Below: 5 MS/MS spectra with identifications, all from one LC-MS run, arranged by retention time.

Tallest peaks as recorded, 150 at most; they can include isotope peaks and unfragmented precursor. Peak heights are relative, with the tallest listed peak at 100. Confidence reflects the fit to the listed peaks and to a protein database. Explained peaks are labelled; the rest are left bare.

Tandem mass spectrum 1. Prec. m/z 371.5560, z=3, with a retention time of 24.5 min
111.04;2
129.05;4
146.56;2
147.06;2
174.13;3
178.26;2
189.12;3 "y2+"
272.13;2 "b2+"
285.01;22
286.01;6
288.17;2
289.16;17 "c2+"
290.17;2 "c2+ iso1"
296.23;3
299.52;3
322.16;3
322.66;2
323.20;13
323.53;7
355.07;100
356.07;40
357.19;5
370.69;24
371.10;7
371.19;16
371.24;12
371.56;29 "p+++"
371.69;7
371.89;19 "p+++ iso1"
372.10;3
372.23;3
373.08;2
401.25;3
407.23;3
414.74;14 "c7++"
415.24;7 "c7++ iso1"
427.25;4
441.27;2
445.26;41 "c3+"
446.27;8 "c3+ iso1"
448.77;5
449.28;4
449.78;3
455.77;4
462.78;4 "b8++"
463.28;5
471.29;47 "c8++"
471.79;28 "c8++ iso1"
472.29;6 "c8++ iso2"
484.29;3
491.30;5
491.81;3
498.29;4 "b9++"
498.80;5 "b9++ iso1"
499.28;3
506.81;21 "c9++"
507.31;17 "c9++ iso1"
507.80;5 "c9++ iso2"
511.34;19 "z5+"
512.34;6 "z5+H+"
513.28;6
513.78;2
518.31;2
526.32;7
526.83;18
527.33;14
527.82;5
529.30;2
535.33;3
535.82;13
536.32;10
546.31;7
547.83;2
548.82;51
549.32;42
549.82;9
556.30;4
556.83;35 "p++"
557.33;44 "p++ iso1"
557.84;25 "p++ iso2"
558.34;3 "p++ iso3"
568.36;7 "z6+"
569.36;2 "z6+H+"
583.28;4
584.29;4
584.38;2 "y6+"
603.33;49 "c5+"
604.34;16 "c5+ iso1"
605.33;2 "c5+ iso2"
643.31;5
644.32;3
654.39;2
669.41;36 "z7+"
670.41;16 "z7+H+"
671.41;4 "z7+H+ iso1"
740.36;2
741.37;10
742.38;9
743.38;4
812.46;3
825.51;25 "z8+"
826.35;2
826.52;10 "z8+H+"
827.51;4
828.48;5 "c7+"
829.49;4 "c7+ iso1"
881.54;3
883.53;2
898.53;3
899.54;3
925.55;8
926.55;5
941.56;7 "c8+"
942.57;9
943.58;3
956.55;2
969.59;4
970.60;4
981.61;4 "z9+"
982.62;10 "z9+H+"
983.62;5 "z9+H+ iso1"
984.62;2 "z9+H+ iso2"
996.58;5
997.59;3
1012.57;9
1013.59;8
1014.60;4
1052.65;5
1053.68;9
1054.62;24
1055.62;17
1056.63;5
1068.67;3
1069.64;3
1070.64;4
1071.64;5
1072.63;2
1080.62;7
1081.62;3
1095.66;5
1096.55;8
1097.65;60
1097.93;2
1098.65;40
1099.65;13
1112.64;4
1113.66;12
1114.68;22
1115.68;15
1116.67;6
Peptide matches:
1. DRRTGKPIAV, secure, 99%
PTMs: none | Intensity explained: 40% | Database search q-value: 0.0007 | From protein: Cold shock domain-containing protein E1 (CSDE1, O75534) | Neutral mass: 1111.646 Da

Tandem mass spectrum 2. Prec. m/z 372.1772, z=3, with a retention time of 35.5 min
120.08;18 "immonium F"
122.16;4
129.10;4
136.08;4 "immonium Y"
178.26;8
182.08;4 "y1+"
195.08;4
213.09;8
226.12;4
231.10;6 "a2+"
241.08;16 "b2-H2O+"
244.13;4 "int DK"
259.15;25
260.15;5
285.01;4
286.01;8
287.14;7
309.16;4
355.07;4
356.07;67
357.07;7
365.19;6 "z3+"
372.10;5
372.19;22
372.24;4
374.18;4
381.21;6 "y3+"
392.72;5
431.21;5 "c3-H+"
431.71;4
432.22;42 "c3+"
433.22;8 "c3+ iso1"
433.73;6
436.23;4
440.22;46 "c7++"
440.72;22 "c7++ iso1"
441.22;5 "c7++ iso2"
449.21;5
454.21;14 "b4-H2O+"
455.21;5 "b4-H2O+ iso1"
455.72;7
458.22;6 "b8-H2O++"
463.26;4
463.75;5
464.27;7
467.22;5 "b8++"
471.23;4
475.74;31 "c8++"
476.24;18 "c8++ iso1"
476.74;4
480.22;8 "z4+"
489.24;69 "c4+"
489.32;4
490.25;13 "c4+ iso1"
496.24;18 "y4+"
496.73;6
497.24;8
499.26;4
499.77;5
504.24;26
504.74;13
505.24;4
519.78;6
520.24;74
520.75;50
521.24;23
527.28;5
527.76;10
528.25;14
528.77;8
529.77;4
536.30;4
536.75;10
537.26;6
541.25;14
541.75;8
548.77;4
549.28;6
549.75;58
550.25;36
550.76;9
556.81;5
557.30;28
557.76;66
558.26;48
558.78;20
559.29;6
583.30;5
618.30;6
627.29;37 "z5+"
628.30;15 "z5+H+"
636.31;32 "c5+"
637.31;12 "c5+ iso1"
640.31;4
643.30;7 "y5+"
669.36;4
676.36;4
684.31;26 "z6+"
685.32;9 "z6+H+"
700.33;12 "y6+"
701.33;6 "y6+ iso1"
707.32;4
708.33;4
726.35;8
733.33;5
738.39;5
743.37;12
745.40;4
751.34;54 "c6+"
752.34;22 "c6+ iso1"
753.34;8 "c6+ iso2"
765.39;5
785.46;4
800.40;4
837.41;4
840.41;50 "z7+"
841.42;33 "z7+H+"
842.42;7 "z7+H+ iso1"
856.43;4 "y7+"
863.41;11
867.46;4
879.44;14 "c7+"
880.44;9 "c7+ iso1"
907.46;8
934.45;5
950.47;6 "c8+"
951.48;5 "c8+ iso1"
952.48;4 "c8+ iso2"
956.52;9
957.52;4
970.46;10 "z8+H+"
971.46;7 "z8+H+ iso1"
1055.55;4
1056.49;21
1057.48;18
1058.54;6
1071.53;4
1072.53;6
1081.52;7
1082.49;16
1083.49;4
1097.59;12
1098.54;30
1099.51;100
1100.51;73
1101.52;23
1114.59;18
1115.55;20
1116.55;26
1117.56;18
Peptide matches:
1. EERGFDKAY, secure, 99%
PTMs: none | Intensity explained: 36% | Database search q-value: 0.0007 | From protein: Barrier-to-autointegration factor (BANF1, O75531) | Neutral mass: 1113.510 Da

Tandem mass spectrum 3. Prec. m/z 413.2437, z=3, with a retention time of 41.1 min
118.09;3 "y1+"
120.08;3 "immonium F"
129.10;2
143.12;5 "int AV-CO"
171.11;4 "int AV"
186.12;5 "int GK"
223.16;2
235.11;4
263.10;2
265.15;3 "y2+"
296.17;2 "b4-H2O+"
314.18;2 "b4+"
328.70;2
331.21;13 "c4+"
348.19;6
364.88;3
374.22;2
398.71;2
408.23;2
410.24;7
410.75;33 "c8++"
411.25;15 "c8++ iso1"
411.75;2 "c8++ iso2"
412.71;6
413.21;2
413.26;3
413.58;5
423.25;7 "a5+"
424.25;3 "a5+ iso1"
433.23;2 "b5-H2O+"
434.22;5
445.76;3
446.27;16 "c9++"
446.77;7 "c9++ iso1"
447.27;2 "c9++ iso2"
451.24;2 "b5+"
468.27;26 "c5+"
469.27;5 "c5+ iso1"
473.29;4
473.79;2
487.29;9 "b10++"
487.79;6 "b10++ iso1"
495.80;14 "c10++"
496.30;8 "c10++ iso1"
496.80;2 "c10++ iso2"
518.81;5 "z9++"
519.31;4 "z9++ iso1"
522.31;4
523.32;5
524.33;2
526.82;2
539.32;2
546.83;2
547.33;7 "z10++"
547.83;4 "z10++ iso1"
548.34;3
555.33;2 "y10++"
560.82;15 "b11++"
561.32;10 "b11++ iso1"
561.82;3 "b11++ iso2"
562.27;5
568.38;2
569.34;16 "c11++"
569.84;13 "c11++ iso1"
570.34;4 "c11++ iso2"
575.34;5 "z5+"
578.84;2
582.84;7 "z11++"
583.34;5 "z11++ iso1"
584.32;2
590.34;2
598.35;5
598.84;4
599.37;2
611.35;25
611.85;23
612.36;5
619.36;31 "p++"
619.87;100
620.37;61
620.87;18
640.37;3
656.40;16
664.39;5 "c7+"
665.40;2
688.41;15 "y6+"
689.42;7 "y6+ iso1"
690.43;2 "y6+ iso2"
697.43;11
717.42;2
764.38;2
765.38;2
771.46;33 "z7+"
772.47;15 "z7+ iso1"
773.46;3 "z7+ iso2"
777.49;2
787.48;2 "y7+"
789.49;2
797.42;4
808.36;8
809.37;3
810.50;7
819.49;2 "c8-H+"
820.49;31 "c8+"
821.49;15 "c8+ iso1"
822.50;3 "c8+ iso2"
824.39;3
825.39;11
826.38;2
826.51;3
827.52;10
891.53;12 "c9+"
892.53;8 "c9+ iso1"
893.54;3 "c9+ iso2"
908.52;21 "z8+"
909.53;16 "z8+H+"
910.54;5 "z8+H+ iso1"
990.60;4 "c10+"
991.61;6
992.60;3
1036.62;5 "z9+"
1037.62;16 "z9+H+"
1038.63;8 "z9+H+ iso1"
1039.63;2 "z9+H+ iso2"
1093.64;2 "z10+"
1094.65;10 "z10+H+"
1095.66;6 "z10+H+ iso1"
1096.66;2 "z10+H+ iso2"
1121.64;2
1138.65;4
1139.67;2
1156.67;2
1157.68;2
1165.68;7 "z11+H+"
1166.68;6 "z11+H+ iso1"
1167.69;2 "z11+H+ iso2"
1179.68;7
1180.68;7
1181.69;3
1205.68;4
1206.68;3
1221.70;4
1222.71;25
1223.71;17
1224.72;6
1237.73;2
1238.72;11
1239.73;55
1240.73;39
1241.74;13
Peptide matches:
1. GAGKHVPRAVFV, secure, 99%
PTMs: none | Intensity explained: 48% | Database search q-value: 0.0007 | Neutral mass: 1236.709 Da

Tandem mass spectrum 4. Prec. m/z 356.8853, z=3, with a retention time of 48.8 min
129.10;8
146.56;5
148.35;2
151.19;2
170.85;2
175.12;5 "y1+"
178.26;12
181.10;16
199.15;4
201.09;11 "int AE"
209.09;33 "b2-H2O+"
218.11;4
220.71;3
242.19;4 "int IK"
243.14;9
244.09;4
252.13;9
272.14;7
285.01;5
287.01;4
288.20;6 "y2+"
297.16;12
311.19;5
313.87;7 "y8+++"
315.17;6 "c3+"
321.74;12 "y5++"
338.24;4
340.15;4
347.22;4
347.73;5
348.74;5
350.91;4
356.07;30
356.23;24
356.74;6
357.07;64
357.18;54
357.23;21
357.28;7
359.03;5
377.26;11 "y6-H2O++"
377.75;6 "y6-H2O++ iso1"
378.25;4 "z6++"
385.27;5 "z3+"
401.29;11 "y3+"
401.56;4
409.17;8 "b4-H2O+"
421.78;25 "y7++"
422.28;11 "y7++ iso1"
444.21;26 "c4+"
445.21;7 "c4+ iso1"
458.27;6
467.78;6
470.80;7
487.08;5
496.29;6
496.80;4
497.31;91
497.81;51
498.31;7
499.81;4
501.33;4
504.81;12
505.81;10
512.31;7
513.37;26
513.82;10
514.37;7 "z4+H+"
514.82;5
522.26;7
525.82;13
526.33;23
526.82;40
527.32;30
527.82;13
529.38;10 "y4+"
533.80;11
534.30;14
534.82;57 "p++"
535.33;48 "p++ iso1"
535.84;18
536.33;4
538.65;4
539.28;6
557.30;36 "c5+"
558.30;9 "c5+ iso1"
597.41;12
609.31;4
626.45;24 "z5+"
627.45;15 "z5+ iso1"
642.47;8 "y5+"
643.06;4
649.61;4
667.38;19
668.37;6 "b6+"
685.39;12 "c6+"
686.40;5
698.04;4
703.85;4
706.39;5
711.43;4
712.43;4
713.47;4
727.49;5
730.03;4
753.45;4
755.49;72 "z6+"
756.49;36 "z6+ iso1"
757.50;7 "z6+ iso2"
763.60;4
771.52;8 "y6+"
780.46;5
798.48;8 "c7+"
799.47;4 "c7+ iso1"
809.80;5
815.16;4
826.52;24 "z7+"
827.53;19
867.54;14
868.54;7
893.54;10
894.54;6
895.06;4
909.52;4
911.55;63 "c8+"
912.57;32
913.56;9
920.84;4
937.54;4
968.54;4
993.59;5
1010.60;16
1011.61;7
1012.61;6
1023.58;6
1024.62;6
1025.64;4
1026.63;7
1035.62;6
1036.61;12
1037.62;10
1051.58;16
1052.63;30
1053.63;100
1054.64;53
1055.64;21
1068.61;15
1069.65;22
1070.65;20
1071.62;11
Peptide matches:
1. EPAEIKIIR, secure, 99%
PTMs: none | Intensity explained: 32% | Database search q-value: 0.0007 | From protein: Spartin (SPART, Q8N0X7) | Neutral mass: 1067.634 Da

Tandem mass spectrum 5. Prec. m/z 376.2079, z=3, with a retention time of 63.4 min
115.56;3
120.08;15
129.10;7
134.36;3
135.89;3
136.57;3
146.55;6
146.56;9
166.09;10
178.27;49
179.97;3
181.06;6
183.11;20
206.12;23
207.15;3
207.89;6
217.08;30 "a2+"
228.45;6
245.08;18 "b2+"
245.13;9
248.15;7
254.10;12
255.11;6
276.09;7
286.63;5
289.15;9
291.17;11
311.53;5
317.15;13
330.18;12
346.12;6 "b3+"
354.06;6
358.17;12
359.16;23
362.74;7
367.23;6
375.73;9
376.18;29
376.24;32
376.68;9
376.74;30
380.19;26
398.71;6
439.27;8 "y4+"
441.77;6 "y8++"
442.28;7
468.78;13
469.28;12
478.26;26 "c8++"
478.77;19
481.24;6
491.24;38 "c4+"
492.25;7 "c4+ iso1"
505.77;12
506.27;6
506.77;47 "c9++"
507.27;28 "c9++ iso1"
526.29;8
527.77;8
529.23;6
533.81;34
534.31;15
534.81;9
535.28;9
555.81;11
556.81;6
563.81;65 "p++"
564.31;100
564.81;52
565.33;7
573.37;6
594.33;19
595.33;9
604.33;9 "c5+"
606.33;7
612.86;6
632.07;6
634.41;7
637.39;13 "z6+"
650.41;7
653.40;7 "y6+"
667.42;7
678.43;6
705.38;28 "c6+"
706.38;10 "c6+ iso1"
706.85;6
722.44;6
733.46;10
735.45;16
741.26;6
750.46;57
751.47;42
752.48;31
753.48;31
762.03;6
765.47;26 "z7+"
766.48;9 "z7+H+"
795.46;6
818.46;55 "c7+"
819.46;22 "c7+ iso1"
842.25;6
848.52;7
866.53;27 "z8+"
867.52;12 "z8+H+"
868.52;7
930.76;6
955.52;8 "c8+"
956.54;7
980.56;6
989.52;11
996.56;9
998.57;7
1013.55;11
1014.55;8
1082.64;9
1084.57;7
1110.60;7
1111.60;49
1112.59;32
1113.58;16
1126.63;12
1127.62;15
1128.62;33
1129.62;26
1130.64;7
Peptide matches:
1. DETKLTLHGL, secure, 99%
PTMs: none | Intensity explained: 26% | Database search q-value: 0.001 | Neutral mass: 1125.602 Da

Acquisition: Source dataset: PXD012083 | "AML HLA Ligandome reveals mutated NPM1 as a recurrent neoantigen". Source species: Homo sapiens. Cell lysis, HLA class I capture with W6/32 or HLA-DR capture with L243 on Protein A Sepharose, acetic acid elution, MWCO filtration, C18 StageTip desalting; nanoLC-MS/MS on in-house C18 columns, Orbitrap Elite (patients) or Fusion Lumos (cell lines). Conditions of this sample: clinical group: acute myeloid leukemia; extract: HLA-bound peptides (immunoprecipitation). Was there a digestion step? No, the peptides were measured without protease treatment. Frag. method: EThcD.